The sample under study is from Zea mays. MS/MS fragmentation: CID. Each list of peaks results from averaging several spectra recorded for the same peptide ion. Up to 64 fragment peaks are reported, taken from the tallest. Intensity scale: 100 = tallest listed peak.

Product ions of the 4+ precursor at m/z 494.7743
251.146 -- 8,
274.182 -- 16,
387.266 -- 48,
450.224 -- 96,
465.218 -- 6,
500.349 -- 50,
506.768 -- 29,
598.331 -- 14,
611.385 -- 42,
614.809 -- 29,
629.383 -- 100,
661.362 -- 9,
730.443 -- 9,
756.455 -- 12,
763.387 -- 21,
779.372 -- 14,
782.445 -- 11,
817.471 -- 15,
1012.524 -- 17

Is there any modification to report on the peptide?
Nope.

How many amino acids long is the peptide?
It contains 16 residues.

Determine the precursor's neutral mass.
The expression (m/z − 1.00728) × 4 evaluates to 1975.068 Da.

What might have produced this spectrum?
HLPHLWDLFSTEIIVR (high)

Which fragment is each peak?
251.15  b2
274.18  y2
387.27  y3
450.22  b7++
500.35  y4
506.77  b8++
598.33  b5
611.39  y5-H2O
614.81  b10-H2O++
629.38  y5
730.44  y6
817.47  y7
1012.52  b8

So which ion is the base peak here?
The ion at m/z 629.383 is y5, corresponding to the last 5 residues (EIIVR), charge 1+.

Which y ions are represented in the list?
y2, y3, y4, y5, y6 and y7.